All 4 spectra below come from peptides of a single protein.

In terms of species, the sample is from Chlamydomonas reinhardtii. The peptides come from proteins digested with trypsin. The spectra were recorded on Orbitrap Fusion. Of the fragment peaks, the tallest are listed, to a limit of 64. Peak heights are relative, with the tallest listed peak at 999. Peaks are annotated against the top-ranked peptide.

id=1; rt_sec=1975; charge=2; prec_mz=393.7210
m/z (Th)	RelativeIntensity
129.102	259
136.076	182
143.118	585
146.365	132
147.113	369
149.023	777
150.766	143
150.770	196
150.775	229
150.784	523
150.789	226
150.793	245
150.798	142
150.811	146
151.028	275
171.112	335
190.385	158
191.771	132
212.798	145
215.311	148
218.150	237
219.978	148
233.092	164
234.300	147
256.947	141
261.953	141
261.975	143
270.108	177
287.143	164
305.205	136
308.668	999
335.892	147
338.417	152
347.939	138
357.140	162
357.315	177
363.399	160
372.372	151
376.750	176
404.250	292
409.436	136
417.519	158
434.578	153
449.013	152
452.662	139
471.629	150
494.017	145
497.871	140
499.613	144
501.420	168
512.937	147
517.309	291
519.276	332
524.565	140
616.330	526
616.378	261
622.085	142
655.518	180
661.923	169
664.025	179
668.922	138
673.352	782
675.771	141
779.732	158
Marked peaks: y1-H2O = 129.10, a2 = 143.12, y1 = 147.11, b2 = 171.11, y2 = 218.15, internal GPD = 270.11, y6++ = 308.67, internal GPDS = 357.14, y4 = 404.25, y5 = 519.28, y6 = 616.33, y7 = 673.35
Match: LGPDSVAK (confidence 99%)

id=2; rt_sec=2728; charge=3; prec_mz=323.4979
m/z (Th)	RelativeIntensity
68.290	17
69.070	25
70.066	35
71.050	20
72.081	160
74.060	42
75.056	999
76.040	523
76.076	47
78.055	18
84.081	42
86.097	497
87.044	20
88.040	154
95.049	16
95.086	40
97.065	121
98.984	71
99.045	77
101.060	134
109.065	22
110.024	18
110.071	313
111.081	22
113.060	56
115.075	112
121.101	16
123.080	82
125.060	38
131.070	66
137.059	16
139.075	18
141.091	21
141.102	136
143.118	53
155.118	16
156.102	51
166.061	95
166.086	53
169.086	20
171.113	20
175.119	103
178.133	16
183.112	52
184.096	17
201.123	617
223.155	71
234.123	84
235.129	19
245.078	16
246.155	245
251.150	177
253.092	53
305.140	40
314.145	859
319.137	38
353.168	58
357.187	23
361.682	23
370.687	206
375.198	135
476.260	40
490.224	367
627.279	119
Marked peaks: immonium L/I = 86.10, a1 = 88.04, immonium H = 110.07, y1 = 175.12, a2 = 201.12, internal LH-CO = 223.16, internal DE = 245.08, y2 = 246.16, internal LH = 251.15, internal HD = 253.09, y5-H2O++ = 305.14, y5++ = 314.15, y3-H2O = 357.19, y6-H2O++ = 361.68, y6++ = 370.69, y3 = 375.20, y4 = 490.22, y5 = 627.28
Match: DLLHDEAR (confidence 99%)

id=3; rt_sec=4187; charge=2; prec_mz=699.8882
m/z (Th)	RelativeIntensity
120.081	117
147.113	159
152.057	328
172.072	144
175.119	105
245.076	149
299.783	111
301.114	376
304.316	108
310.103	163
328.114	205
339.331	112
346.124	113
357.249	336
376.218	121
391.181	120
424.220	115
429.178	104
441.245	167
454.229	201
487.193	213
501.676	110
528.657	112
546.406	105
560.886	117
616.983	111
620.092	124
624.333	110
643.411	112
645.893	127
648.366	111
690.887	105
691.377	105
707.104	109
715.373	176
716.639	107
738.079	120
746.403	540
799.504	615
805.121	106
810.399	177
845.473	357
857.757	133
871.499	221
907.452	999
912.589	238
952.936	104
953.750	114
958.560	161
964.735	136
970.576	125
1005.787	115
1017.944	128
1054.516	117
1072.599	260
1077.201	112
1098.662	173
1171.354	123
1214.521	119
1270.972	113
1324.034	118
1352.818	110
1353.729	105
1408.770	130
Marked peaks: y1 = 147.11, b2 = 172.07, b3 = 301.11, y3 = 357.25, b4 = 487.19, y6 = 643.41, precursor-H2O++ = 690.89, precursor-NH3++ = 691.38, y8 = 799.50, y9 = 912.59, y10 = 1098.66
Match: NGEWLGVTGKPLK (confidence 99%)

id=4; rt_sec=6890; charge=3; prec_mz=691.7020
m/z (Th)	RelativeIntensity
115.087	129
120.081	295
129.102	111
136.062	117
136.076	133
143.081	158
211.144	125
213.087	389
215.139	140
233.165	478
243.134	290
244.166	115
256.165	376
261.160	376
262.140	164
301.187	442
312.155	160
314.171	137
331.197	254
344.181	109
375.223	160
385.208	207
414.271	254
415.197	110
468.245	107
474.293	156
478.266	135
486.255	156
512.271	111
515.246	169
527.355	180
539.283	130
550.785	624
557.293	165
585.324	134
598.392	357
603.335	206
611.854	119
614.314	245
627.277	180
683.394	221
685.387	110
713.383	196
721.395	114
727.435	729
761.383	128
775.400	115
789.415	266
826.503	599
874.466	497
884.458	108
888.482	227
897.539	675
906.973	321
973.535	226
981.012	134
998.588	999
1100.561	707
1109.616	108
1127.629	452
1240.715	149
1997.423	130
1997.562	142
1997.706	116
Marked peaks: immonium F = 120.08, y1-H2O = 129.10, a2 = 233.17, b2 = 261.16, y2 = 262.14, internal VPD = 312.16, internal DVV = 314.17, y3 = 375.22, internal VWE = 415.20, y4 = 474.29, b9-H2O++ = 478.27, y9++ = 550.79, y5-H2O = 585.32, y5 = 603.34, internal PDVWE = 627.28, b7 = 775.40, y6 = 789.42, b8 = 874.47, y7 = 888.48, y16++ = 906.97, b9 = 973.54, y9 = 1100.56
Match: IFVDGKDVVPDVWEVLDK (confidence 99%)

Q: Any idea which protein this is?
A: Glucose-6-phosphate isomerase (CHLRE_03g175400v5, A8IE23).

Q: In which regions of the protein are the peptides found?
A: DLLHDEAR (98-105), IFVDGKDVVPDVWEVLDK (176-193), NGEWLGVTGKPLK (203-215), LGPDSVAK (303-310).

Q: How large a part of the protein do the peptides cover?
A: They cover 47 of 646 residues (7%).